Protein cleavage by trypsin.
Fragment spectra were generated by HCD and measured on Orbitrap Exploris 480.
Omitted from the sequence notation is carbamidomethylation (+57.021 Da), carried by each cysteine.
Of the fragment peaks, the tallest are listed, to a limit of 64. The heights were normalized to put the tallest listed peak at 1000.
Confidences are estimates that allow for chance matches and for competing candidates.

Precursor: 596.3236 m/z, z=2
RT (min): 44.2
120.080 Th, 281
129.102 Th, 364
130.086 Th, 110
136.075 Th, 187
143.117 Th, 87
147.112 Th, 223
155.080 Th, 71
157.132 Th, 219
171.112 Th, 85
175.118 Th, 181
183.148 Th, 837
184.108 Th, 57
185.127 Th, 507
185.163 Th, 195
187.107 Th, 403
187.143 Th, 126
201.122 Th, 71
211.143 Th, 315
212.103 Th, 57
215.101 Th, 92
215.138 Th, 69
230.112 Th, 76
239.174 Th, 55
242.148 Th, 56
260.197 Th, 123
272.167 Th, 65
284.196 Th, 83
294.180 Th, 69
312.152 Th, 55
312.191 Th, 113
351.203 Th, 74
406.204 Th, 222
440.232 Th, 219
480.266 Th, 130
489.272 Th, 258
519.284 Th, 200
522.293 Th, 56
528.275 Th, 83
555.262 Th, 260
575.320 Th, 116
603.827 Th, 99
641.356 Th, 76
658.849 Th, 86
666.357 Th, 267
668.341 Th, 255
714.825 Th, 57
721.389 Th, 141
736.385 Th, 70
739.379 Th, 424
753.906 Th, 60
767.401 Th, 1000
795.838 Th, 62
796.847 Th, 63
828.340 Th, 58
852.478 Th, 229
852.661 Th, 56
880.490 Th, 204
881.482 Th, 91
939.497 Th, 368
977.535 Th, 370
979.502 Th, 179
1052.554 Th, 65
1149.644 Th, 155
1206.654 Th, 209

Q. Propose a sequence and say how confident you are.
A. {"DVPITFIGSSR": "99%"}

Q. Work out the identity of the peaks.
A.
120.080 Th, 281 imm(F)
129.102 Th, 364 ?
130.086 Th, 110 ?
136.075 Th, 187 ?
143.117 Th, 87 ?
147.112 Th, 223 ?
155.080 Th, 71 ?
157.132 Th, 219 ?
171.112 Th, 85 ?
175.118 Th, 181 y1
183.148 Th, 837 ?
184.108 Th, 57 ?
185.127 Th, 507 ?
185.163 Th, 195 ?
187.107 Th, 403 a2
187.143 Th, 126 ?
201.122 Th, 71 ?
211.143 Th, 315 ?
212.103 Th, 57 ?
215.101 Th, 92 b2
215.138 Th, 69 ?
230.112 Th, 76 ?
239.174 Th, 55 ?
242.148 Th, 56 ?
260.197 Th, 123 ?
272.167 Th, 65 ?
284.196 Th, 83 ?
294.180 Th, 69 internal PIT-H2O
312.152 Th, 55 b3
312.191 Th, 113 internal PIT
351.203 Th, 74 ?
406.204 Th, 222 y4
440.232 Th, 219 ?
480.266 Th, 130 y9-H2O²⁺
489.272 Th, 258 y9²⁺
519.284 Th, 200 y5
522.293 Th, 56 ?
528.275 Th, 83 ?
555.262 Th, 260 ?
575.320 Th, 116 ?
603.827 Th, 99 ?
641.356 Th, 76 ?
658.849 Th, 86 ?
666.357 Th, 267 y6
668.341 Th, 255 ?
714.825 Th, 57 ?
721.389 Th, 141 ?
736.385 Th, 70 ?
739.379 Th, 424 ?
753.906 Th, 60 ?
767.401 Th, 1000 y7
795.838 Th, 62 ?
796.847 Th, 63 ?
828.340 Th, 58 ?
852.478 Th, 229 ?
852.661 Th, 56 ?
880.490 Th, 204 y8
881.482 Th, 91 ?
939.497 Th, 368 ?
977.535 Th, 370 y9
979.502 Th, 179 ?
1052.554 Th, 65 ?
1149.644 Th, 155 ?
1206.654 Th, 209 ?

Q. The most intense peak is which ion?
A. The m/z 767.401 peak is y7, meaning the last 7 residues (TFIGSSR), charge 1+.

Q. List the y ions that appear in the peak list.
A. y1, y4, y5, y6, y7, y8 and y9.